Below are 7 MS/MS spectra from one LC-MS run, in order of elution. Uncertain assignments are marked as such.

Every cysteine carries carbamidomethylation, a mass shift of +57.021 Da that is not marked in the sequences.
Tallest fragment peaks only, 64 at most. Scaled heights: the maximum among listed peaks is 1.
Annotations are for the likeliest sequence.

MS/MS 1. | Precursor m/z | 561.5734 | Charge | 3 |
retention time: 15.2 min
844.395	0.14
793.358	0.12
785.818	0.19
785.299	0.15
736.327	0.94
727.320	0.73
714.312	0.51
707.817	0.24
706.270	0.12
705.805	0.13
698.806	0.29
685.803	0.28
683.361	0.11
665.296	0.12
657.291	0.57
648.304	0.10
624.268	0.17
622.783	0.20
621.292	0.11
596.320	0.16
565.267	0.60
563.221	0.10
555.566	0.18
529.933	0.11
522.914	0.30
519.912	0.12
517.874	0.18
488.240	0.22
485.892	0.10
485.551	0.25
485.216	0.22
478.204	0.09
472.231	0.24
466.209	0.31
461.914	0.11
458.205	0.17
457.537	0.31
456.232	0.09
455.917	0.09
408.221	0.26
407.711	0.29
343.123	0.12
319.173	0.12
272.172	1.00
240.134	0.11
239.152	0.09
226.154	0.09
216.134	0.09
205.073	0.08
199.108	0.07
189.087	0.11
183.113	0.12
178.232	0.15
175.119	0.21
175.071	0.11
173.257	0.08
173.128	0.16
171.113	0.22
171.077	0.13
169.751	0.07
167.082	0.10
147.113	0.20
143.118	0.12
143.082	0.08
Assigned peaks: 143.118 is a2; 171.113 is b2; 175.119 is y1; 272.172 is y2; 407.711 is y6 2+; 472.231 is y7 2+; 555.566 is prec-H2O 3+; 565.267 is y9 2+; 622.783 is y10 2+; 657.291 is b12-H3PO4 2+; 705.805 is b13-H3PO4 2+; 706.270 is b12 2+; 707.817 is y12-H3PO4 2+; 736.327 is y13-H3PO4 2+; 785.299 is y13 2+
Candidates: {"LGTS(+79.97)DGEEERQEPR": "98%"}

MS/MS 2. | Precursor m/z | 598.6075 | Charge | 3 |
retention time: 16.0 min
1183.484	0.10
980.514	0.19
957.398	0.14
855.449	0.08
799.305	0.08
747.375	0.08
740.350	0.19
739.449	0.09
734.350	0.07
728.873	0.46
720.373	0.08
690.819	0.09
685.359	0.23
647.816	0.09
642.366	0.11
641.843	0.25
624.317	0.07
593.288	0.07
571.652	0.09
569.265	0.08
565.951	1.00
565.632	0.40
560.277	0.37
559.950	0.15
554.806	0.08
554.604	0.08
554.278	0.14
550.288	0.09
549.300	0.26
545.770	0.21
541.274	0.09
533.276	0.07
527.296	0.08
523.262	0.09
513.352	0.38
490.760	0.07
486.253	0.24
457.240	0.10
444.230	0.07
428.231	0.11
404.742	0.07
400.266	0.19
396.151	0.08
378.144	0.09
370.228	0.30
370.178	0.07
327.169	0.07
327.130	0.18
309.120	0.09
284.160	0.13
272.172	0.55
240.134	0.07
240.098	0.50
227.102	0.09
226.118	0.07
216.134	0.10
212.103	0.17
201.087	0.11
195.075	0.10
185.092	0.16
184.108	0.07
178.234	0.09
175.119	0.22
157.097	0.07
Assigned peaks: 175.119 is y1; 212.103 is a2; 216.134 is internal-SK; 227.102 is internal-PE; 240.098 is b2; 272.172 is y2; 309.120 is b3-H2O; 327.130 is b3; 370.228 is y6 2+; 396.151 is b4-H2O; 400.266 is y3; 404.742 is y7-H3PO4 2+; 490.760 is y9-H3PO4 2+; 513.352 is y4; 554.806 is y10-H3PO4 2+; 565.951 is prec-H3PO4 3+; 641.843 is y12-H3PO4 2+; 685.359 is y13-H3PO4 2+; 728.873 is y14-H3PO4 2+; 734.350 is y13 2+; 739.449 is y6; 957.398 is b10-H3PO4; 980.514 is y9-H3PO4; 1183.484 is b12-H3PO4
Candidates: {"(-17.03)-QQSSSSKGDS(+79.97)PELKPR": "99%"}

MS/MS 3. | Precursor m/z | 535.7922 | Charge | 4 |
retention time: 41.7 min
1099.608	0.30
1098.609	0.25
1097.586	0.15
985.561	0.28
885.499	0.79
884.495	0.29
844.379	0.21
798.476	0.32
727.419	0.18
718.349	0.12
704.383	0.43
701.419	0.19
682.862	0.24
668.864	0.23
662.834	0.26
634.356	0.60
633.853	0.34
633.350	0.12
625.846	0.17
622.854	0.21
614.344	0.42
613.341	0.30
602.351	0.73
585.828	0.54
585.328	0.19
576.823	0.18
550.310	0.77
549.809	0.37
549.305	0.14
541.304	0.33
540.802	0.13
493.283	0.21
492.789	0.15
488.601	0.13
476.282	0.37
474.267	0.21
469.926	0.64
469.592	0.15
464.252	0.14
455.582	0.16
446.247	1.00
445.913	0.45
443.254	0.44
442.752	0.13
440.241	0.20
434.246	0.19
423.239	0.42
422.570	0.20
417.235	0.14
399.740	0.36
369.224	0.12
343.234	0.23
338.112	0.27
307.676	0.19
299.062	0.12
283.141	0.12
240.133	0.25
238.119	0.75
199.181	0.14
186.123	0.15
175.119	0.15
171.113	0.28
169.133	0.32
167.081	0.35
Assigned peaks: 343.234 is y3; 399.740 is y8 2+; 434.246 is y9-H2O 2+; 443.254 is y9 2+; 474.267 is b10-H3PO4 2+; 585.328 is y6-NH3; 602.351 is y6; 622.854 is b13-H3PO4 2+; 662.834 is b13-H2O 2+; 701.419 is y7; 798.476 is y8; 885.499 is y9
Candidates: {"KS(+79.97)PSGPVKSPPLSPVGTTPVK": "50%", "KSPSGPVKS(+79.97)PPLSPVGTTPVK": "20%", "KSPS(+79.97)GPVKSPPLSPVGTTPVK": "20%"}

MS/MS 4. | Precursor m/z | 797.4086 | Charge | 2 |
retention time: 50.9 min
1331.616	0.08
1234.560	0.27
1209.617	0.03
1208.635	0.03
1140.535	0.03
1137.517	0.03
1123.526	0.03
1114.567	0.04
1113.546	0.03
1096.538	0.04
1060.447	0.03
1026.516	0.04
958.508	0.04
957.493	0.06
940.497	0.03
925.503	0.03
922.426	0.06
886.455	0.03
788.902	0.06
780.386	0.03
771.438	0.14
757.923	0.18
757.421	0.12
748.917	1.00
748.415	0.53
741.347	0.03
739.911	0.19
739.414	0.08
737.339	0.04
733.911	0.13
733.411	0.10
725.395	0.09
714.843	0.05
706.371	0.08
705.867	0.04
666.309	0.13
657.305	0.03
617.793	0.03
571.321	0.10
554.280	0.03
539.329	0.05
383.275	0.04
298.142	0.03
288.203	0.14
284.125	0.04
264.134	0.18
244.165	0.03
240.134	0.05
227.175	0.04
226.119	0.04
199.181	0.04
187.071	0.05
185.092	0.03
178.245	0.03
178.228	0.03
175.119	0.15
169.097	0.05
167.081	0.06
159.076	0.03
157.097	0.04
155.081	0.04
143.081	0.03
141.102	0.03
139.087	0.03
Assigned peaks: 175.119 is y1; 199.181 is a2; 227.175 is b2; 284.125 is internal-PGE; 288.203 is y2; 383.275 is b3; 539.329 is b5-H3PO4; 571.321 is y5; 725.395 is b7-H3PO4; 748.415 is prec-H3PO4 2+; 771.438 is y7; 788.902 is prec-NH3 2+; 886.455 is y8; 925.503 is b9-H3PO4; 957.493 is y9; 1026.516 is y10-H3PO4; 1113.546 is y11-H3PO4; 1208.635 is b12-H3PO4
Candidates: {"LLRSS(+79.97)ADSLPGELR": "80%", "LLRS(+79.97)SADSLPGELR": "15%"}

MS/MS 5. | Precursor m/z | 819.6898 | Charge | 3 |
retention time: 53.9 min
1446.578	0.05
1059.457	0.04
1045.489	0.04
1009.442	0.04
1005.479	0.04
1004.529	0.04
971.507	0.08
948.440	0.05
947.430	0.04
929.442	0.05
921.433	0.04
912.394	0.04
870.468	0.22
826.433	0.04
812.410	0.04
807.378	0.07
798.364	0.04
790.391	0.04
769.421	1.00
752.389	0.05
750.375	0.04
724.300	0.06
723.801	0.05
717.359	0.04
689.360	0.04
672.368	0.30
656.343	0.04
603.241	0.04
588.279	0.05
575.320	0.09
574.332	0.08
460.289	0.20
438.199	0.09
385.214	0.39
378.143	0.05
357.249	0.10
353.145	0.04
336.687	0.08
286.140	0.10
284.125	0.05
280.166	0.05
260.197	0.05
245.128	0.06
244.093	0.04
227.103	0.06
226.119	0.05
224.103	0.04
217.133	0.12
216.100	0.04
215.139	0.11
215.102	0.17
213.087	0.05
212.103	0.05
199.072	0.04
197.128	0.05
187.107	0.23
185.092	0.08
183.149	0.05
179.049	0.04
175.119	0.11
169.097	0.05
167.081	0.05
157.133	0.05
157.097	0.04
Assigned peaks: 175.119 is y1; 185.092 is internal-PD-CO; 187.107 is a2; 197.128 is internal-LT-H2O; 213.087 is internal-PD; 215.102 is b2; 215.139 is internal-LT; 216.100 is internal-NT; 244.093 is internal-EN; 284.125 is internal-PDA; 286.140 is b3; 336.687 is y6 2+; 378.143 is internal-S(+79.97)PI; 385.214 is y7 2+; 460.289 is y4; 575.320 is y5; 672.368 is y6; 752.389 is y7-NH3; 769.421 is y7; 870.468 is y8; 971.507 is y9
Candidates: {"DVATS(+79.97)PIS(+79.97)PTENNTTPPDALTR": "60%", "DVAT(+79.97)SPIS(+79.97)PTENNTTPPDALTR": "10%", "DVATS(+79.97)PISPT(+79.97)ENNTTPPDALTR": "5%", "DVAT(+79.97)S(+79.97)PISPTENNTTPPDALTR": "5%"}

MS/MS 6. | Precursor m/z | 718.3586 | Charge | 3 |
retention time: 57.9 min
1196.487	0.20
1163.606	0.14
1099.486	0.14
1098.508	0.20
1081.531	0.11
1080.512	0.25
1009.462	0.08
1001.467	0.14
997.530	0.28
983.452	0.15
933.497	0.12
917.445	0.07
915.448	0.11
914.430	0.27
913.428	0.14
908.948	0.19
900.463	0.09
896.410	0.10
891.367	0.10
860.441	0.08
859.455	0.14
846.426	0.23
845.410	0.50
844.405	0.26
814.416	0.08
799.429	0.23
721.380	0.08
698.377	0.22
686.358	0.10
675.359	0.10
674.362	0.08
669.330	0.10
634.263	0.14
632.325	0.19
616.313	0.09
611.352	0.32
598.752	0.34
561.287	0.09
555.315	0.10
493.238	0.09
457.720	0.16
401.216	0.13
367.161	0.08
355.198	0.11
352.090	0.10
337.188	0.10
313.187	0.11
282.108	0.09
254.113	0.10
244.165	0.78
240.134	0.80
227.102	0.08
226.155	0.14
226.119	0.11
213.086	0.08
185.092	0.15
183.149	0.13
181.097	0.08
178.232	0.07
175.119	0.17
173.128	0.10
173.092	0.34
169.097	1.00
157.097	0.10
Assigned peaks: 173.092 is b2; 175.119 is y1; 401.216 is y3; 611.352 is y5; 698.377 is y6; 799.429 is y7; 900.463 is y8; 908.948 is y16-NH3 2+; 917.445 is y16 2+; 997.530 is y9
Candidates: {"TAFPSKLETT(+79.97)PTTSPLPER": "50%", "TAFPS(+79.97)KLETTPTTSPLPER": "30%", "TAFPSKLET(+79.97)TPTTSPLPER": "20%"}

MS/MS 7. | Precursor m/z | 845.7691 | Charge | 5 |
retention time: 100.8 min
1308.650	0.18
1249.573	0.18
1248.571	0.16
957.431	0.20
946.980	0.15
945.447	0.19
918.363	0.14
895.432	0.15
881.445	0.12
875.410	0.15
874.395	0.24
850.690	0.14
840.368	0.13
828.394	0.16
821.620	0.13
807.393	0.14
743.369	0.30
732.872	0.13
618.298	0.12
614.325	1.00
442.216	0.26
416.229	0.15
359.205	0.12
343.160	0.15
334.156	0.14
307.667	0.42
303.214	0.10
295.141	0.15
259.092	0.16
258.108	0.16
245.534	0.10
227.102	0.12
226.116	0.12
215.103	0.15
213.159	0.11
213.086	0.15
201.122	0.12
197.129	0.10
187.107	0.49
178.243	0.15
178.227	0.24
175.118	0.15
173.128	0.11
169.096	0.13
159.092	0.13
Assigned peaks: 159.092 is imm W; 169.096 is internal-PA; 175.118 is y1; 187.107 is a2; 213.159 is internal-VL; 215.103 is b2; 227.102 is internal-EP; 258.108 is internal-EQ; 259.092 is internal-EE; 307.667 is y6 2+; 343.160 is b4; 359.205 is y3; 416.229 is y4; 614.325 is y6; 743.369 is y7; 840.368 is b9-H3PO4; 945.447 is y9; 1248.571 is y12; 1249.573 is y12 isotope
Candidates: {"DVAGAS(+79.97)WGNVSGEEEEEEDGPAVLVEQLTDSAMEPTGPSR": "55%", "DVAGASWGNVS(+79.97)GEEEEEEDGPAVLVEQLTDSAMEPTGPSR": "20%", "DVAGASWGNVSGEEEEEEDGPAVLVEQLTDS(+79.97)AMEPTGPSR": "10%", "DVAGASWGNVSGEEEEEEDGPAVLVEQLT(+79.97)DSAMEPTGPSR": "5%"}

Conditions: Sample species: Mus musculus. Experimental condition: strain: C57; material: sensorimotor cortex homogenate; treatment: alpha-synuclein preformed fibrils; time: 3 months post-injection; extract: phosphopeptide enrichment (PolyMAC). Proteins were subjected to digestion with trypsin. MS instrument: Orbitrap Fusion Lumos | fragmentation: HCD.